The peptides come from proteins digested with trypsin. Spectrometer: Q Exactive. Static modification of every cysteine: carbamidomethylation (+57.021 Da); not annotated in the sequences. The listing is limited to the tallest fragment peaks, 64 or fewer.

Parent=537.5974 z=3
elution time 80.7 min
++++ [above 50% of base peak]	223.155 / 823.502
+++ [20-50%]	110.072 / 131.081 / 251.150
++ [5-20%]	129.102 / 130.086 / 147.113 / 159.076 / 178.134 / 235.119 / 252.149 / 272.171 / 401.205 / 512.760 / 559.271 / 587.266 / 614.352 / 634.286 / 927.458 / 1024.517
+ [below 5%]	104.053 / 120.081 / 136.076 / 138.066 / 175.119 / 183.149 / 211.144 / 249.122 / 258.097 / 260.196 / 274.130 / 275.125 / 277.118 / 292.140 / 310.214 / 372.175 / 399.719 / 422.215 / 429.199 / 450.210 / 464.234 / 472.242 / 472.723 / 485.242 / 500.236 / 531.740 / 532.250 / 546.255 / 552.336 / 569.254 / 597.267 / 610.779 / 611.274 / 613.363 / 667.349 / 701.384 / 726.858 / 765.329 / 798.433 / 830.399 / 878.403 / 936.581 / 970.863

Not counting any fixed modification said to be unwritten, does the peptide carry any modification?
Nope.

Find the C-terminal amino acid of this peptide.
K, that is, lysine.

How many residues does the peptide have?
The peptide has 14 residues.

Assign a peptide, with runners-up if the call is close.
SAGPHHPPYFEMIK
Certainty: 99%

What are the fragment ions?
147.113 (y1), 260.196 (y2), 667.349 (y5), 927.458 (y7), 464.234 (y7++), 1024.517 (y8), 512.760 (y8++), 726.858 (y12++), 159.076 (b2), 450.210 (b5), 587.266 (b6), 472.723 (b9++), 546.255 (b10++), 610.779 (b11++), 129.102 (y1-H2O), 130.086 (y1-NH3), 569.254 (b6-H2O), 131.081 (a2), 422.215 (a5), 559.271 (a6), 292.140 (internal GPH), 372.175 (internal PHH), 429.199 (internal GPHH), 634.286 (internal PPYFE), 765.329 (internal PPYFEM), 104.053 (Imm-M), 110.072 (Imm-H), 120.081 (Imm-F), 136.076 (Imm-Y)

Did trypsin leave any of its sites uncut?
It has none.

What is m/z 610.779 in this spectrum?
m/z: 610.779 | Ion: b11++ | Description: the first 11 residues (SAGPHHPPYFE), charge 2+

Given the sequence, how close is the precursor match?
A theoretical m/z of 537.5977 puts the error at -0.5 ppm.